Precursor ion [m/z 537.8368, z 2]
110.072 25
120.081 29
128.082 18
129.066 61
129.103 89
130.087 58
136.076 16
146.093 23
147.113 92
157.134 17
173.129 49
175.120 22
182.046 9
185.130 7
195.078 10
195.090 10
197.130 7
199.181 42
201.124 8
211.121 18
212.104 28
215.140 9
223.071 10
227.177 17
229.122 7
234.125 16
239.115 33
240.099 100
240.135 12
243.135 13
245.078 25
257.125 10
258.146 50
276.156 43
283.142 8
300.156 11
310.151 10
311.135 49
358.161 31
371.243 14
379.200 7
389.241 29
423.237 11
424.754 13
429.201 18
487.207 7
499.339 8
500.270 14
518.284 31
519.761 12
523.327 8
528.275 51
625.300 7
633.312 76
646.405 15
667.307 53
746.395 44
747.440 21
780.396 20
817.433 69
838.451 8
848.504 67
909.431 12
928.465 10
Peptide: LITTFKPVR
Probability correct: 0.90
Runners-up: nothing close
Molecular formula: C51H87N13O12
Share of listed intensity explained: 13%
What each peak is:
mz,ion
175.12,y1+
371.24,y3+
499.34,y4+
646.41,y5+
848.50,y7+
424.75,y7++
227.18,b2+
199.18,a2+
120.08,imm. F
Probably co-isolated: QQALDELEK (2+), giving y1+ 147.11, b2+ 257.13, y2+ 276.16, y3+ 389.24, y4+ 518.28, y5+ 633.31, y6+ 746.40, y7+ 817.43

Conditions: Cleaved with trypsin. Ions fragmented via HCD.